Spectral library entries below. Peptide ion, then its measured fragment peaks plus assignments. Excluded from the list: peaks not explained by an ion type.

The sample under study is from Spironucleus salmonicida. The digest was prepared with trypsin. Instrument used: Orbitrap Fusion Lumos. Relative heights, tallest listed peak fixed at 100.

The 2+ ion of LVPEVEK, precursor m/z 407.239
129.102 10 y1-H2O
147.112 8 y1
185.164 61 a2
199.107 8 internal-PE-CO
213.159 11 b2
227.102 23 internal-PE
258.144 9 y2-H2O
276.155 10 y2
301.162 37 y5++
326.170 17 internal-VPE
375.223 17 y3
455.213 16 internal-PEVE
504.265 13 y4
583.307 3 y5-H2O
601.318 100 y5
Match probability: 0.99

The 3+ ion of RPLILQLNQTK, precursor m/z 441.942
129.102 5 y1-H2O
130.085 2 y1-NH3
147.112 2 y1
175.118 5 b3-H2O++
228.134 1 internal-LN
230.149 2 y2-H2O
242.148 6 internal-LQ
243.108 4 internal-NQ
248.159 8 y2
254.160 5 b2
297.209 2 b5++
339.249 4 a3
356.191 2 internal-QLN
358.206 4 y3-H2O
359.190 8 y3-NH3
361.239 2 b6++
367.243 39 b3
376.217 8 y3
452.332 38 a4
480.327 100 b4
490.259 25 y4
565.415 17 a5
586.317 2 y5-NH3
593.410 33 b5
603.342 42 y5
693.472 5 a6
713.390 6 y6-H2O
714.373 33 y6-NH3
721.467 17 b6
731.401 19 y6
844.485 5 y7
948.590 2 b8
Match probability: 0.99